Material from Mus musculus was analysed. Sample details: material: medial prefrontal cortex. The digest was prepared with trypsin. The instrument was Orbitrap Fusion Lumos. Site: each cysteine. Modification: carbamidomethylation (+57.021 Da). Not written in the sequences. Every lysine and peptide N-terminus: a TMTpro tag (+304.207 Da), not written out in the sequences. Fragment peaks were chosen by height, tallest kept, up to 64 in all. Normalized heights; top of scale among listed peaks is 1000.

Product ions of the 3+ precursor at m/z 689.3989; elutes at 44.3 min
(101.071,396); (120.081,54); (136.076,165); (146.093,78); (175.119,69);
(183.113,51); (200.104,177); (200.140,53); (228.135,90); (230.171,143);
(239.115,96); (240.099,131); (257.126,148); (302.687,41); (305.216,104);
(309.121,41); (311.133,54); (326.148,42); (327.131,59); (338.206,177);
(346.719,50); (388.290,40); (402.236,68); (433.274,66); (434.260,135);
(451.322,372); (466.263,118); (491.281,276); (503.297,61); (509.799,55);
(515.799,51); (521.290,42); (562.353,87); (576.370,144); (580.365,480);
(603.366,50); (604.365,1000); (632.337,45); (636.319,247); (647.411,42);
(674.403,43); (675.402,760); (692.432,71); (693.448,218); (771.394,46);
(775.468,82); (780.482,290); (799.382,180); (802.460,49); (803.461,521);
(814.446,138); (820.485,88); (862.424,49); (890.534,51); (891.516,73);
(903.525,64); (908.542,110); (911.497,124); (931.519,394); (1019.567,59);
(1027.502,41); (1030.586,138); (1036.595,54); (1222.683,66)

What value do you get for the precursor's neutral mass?
2065.175 Da [(m/z − 1.00728) × 3].

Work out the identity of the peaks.
101.07 [immonium Q] | 200.10 [internal AQ] | 200.14 [internal QV-CO] | 228.14 [internal QV] | 257.13 [internal QQ] | 305.22 [whole tag] | 434.26 [b1] | 451.32 [y1] | 491.28 [b2] | 509.80 [y6-H2O++] | 562.35 [y2-H2O] | 576.37 [a3] | 580.37 [y2] | 604.37 [b3] | 647.41 [a4] | 675.40 [b4] | 693.45 [y3] | 775.47 [a5] | 780.48 [y4] | 803.46 [b5] | 890.53 [y5-H2O] | 891.52 [y5-NH3] | 903.53 [a6] | 908.54 [y5] | 931.52 [b6] | 1019.57 [y6-NH3] | 1030.59 [b7] | 1036.60 [y6]

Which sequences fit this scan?
EGLAQQVQQSLEK
Assignment confidence: very high, 99%
Not ruled out: none found

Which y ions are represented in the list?
y1, y2, y3, y4, y5 and y6.

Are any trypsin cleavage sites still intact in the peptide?
Zero.

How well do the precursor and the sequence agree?
The m/z should be 689.3961 in theory, so the error is +4.1 ppm.

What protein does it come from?
Protein phosphatase 1 regulatory subunit 21 (Ppp1r21, Q3TDD9), residues 559 to 571.